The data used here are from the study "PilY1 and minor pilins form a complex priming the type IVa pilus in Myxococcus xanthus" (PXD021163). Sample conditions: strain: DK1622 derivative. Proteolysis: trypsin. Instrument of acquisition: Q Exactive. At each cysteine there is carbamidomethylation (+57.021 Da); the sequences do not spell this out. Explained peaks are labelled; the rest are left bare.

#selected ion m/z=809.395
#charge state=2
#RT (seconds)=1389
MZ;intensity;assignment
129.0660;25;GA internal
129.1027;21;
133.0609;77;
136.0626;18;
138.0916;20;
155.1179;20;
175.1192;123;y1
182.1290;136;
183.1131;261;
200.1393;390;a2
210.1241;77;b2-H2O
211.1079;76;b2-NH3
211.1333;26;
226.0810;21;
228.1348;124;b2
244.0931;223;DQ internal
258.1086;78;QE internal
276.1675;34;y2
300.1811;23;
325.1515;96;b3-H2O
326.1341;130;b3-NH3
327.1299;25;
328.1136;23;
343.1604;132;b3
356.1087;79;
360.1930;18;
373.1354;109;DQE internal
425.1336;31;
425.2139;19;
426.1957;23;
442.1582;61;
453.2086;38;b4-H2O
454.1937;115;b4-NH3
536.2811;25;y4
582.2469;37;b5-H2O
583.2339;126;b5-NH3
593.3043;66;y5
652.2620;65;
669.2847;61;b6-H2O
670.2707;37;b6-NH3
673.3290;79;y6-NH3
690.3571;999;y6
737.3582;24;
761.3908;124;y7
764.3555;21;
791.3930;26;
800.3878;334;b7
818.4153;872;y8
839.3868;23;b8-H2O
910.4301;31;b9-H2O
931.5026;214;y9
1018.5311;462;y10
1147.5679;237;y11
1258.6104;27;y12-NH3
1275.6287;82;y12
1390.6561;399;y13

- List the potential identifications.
  * QVDQESIGAPGPYTR (secure, 99%)

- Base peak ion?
  At m/z 690.3571 the ion is y6, which denotes the last 6 residues (PGPYTR), charge 1+.